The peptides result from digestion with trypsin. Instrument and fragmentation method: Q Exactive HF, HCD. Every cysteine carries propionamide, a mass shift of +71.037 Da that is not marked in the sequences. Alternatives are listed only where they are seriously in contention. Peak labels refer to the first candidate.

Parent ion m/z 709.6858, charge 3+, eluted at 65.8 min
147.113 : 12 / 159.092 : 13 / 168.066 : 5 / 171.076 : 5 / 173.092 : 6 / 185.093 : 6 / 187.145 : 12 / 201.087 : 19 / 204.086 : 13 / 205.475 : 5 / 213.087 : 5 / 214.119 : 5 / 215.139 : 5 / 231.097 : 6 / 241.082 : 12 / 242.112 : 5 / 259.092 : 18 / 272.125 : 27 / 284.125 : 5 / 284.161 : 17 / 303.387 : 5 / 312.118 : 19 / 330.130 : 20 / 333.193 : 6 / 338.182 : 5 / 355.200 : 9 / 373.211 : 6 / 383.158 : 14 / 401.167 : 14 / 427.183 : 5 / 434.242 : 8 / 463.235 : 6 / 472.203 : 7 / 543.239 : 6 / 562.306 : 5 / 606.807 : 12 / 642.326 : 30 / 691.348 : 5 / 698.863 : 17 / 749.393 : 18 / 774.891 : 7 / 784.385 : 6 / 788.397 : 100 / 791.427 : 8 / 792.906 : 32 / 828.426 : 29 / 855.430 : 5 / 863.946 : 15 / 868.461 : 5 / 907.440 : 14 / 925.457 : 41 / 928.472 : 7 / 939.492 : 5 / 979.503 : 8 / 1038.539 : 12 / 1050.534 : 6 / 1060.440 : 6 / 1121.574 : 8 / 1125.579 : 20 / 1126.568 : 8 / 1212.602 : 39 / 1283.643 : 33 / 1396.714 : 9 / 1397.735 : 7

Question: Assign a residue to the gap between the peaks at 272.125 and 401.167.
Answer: The interval measures 129.042 and matches glutamate (E), residue mass 129.043.

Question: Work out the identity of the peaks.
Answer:
y1: 147.11
internal AE-CO: 173.09
internal TL-CO: 187.15
internal AE: 201.09
internal TL: 215.14
internal EE-CO: 231.10
internal EE-H2O: 241.08
internal EE: 259.09
b3: 272.13
internal AEE-H2O: 312.12
internal AEE: 330.13
internal SIH: 338.18
internal ASTL: 373.21
b4-H2O: 383.16
b4: 401.17
y3: 434.24
y7 2+: 463.24
b5: 472.20
b6: 543.24
y4: 562.31
y10 2+: 606.81
y11 2+: 642.33
y5: 691.35
y12 2+: 698.86
y13 2+: 749.39
y14-NH3 2+: 784.39
y6: 788.40
y14 2+: 792.91
y15 2+: 828.43
y16-NH3 2+: 855.43
y16 2+: 863.95
y7-H2O: 907.44
y7: 925.46
y17 2+: 928.47
y8: 1038.54
y9: 1125.58
y10: 1212.60
y11: 1283.64
y12: 1396.71

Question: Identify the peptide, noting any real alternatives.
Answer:
#1 AAEEAASTLASSIHPEQCIK (confidence 0.99)

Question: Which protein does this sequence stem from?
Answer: CLIP-associating protein 1 (CLASP1, Q7Z460), residues 1406 to 1425.

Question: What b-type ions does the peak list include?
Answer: b3, b4, b5 and b6.